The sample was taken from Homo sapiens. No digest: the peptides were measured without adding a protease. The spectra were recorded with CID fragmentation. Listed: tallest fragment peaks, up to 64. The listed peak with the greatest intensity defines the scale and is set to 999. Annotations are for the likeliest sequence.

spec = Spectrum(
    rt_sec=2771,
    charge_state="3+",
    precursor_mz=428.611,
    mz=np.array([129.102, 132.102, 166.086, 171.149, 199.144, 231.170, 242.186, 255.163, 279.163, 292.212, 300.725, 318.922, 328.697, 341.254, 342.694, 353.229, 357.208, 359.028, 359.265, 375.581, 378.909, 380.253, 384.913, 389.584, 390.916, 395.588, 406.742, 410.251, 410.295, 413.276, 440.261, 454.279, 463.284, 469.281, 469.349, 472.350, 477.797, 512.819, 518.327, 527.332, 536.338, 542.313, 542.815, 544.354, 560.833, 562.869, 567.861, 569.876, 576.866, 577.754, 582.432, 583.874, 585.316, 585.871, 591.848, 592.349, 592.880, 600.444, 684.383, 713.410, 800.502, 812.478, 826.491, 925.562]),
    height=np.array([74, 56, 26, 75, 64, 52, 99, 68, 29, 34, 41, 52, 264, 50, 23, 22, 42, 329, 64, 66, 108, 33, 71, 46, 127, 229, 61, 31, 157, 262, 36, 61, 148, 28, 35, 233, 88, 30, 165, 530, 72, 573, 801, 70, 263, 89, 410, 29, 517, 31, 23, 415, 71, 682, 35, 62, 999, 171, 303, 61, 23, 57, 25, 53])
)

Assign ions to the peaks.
{"y1 +L": 132.102, "y2 +V": 231.170, "y3 +K": 359.265, "y4 +I": 472.350, "y5 +K": 600.444, "y5++": 300.725, "y9++": 544.354, "y10++ +P": 592.880, "y10+++": 395.588, "b3 +VPR": 353.229, "b4 +S": 440.261, "b6 +PF": 684.383, "b6++": 342.694, "b7 +K": 812.478, "b7++": 406.742, "b8 +I": 925.562, "b8++": 463.284, "b9++ +K": 527.332, "b10++ +V": 576.866, "y3-H2O": 341.254, "y5-NH3++": 292.212, "y10-H2O++": 583.874, "b8-H2O++": 454.279, "b9-H2O++": 518.327, "b10-H2O++": 567.861, "int(KI)": 242.186, "int(KIKV)": 469.349, "int(PRSPF)": 585.316, "int(PRSPFK)": 713.410}

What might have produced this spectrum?
VPRSPFKIKVL, 99%